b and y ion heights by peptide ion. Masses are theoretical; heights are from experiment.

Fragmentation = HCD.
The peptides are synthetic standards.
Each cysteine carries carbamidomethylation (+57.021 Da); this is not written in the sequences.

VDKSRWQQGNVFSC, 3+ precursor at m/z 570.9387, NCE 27
179.048   909 (y1)
215.103   30 (b2)
266.081   999 (y2)
413.149   80 (y3)
514.767   30 (b8++)
543.278   40 (b9++)
600.299   350 (b10++)
649.834   689 (b11++)
723.368   400 (b12++)
748.857   10 (y12++)
766.884   240 (b13++)
900.469   30 (b7)
1028.527   10 (b8)
1199.592   20 (b10)
1298.660   20 (b11)

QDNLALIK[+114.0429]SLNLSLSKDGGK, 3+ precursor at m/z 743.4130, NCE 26
147.113   70 (y1)
244.093   150 (b2)
261.156   150 (y3)
358.136   120 (b3)
376.183   40 (y4)
396.217   50 (y8++)
452.759   40 (y9++)
471.220   100 (b4)
504.278   40 (y5)
509.780   60 (y10++)
542.257   60 (b5)
566.322   40 (y11++)
591.310   140 (y6)
609.838   170 (y12++)
655.341   70 (b6)
704.394   190 (y7)
730.907   549 (y13++)
768.425   70 (b7)
787.449   659 (y14++)
791.426   360 (y8)
843.991   729 (y15++)
879.510   999 (y16++)
904.510   180 (y9)
936.052   230 (y17++)
984.542   130 (b17++)
993.073   290 (y18++)
1018.553   280 (y10)
1050.587   130 (y19++)
1131.637   60 (y11)
1218.669   150 (y12)

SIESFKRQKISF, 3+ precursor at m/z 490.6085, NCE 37
166.086   694 (y1)
201.123   540 (b2)
253.118   564 (y2)
330.166   47 (b3)
366.202   35 (y3)
453.780   129 (y7++)
494.297   59 (y4)
527.314   118 (y8++)
552.812   447 (b9++)
570.830   376 (y9++)
609.354   47 (b10++)
635.351   999 (y10++)
691.893   59 (y11++)
778.457   212 (y6)
906.552   153 (y7)
1053.620   118 (y8)
1140.652   24 (y9)

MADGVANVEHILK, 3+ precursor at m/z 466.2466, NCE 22
147.113   86 (y1)
187.144   17 (y3++)
203.085   258 (b2)
260.197   69 (y2)
318.112   52 (b3)
373.281   34 (y3)
426.751   34 (y7++)
462.269   121 (y8++)
474.202   34 (b5)
510.340   52 (y4)
511.803   34 (y9++)
540.314   207 (y10++)
569.271   34 (b11++)
597.828   982 (y11++)
633.346   999 (y12++)
639.382   86 (y5)
738.451   69 (y6)
852.494   86 (y7)
923.531   155 (y8)

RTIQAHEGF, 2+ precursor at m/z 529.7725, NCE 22
166.086   60 (y1)
223.108   20 (y2)
352.150   110 (y3)
354.201   210 (b6++)
371.240   20 (b3)
418.722   999 (b7++)
447.233   480 (b8++)
489.209   100 (y4)
499.299   80 (b4)
560.246   70 (y5)
570.336   120 (b5)
688.305   20 (y6)
707.395   290 (b6)
836.437   20 (b7)
902.437   10 (y8)